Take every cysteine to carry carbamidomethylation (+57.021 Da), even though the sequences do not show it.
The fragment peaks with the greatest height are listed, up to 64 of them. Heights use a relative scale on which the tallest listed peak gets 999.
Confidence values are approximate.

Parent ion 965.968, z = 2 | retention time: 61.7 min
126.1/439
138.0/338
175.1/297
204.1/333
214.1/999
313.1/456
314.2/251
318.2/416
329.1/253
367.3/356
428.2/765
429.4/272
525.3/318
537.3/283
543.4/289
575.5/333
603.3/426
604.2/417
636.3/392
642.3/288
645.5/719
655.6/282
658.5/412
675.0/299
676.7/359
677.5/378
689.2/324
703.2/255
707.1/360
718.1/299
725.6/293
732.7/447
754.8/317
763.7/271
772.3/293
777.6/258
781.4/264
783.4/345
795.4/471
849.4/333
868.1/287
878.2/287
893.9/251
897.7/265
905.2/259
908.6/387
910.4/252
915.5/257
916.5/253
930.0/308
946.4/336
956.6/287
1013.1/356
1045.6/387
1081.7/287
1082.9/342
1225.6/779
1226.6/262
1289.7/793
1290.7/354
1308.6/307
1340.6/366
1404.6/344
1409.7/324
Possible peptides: {"VNVDVDPM[+15.9949]VYM[+15.9949]VGIGYK": "99%"}
PTMs: oxidation on M8 and oxidation on M11 | Elemental formula: C86H135N19O27S2 | Calculated monoisotopic mass: 1929.9216 Da | Share of listed intensity explained: 32% | Bond coverage: 11 of 16 | Measured neutral mass: 1929.921 Da | Order not shown by the fragments: V1-N2, P7-M8, G13-I14, G15-K17
Peaks accounted for:
367.3 y3
537.3 y5
636.3 y6
783.4 y7
946.4 y8
1045.6 y9
1289.7 y11
645.5 y11^2
1404.6 y12
703.2 y12^2
214.1 b2
313.1 b3
428.2 b4
642.3 b6
429.4 b4 13C
1290.7 y11 13C

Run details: Protease for the digest: trypsin. Mass spectrometer: Orbitrap Fusion. Fragmentation method: HCD. Expect fragment mass errors of up to 0.5 m/z.